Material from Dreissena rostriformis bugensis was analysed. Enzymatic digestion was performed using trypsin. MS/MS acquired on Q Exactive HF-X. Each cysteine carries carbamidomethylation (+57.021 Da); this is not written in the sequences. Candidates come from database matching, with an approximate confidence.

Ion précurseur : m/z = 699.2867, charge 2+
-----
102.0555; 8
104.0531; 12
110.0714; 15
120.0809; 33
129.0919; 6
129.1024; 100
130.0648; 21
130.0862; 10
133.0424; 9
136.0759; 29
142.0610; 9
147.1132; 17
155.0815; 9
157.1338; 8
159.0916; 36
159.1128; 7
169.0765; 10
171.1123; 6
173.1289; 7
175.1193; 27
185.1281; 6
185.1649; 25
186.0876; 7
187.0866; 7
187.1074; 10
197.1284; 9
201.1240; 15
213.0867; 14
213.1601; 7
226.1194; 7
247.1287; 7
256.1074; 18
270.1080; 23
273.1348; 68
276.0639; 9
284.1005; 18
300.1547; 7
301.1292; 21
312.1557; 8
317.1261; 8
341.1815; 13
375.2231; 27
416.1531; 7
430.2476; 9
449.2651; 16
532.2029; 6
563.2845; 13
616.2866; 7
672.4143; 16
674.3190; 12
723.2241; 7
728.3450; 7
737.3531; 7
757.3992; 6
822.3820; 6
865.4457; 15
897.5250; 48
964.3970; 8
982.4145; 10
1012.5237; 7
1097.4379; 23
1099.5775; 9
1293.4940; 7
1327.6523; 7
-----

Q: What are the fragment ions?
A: y2 at 247.1287; y3 at 375.2231; y5 at 563.2845; y7 at 822.3820; y8 at 982.4145; y9 at 1097.4379; b2 at 301.1292; b3 at 416.1531; y6-17 at 674.3190; y8-18 at 964.3970; b2-17 at 284.1005; a2 at 273.1348; internal-MQG at 317.1261; internal-GMKL at 430.2476; immonium M at 104.0531; immonium C(cam) at 133.0424; immonium W at 159.0916

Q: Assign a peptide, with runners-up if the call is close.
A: NWDCMQGMKLD
Match confidence: 99%

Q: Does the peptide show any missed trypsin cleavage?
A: Uncut after K9; total 1.

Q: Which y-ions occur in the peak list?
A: y2, y3, y5, y7, y8 and y9.

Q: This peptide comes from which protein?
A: Dipeptidyl peptidase 1 (DPMN_070775, A0A9D4BP76, Dreissena polymorpha), residues 130 to 140.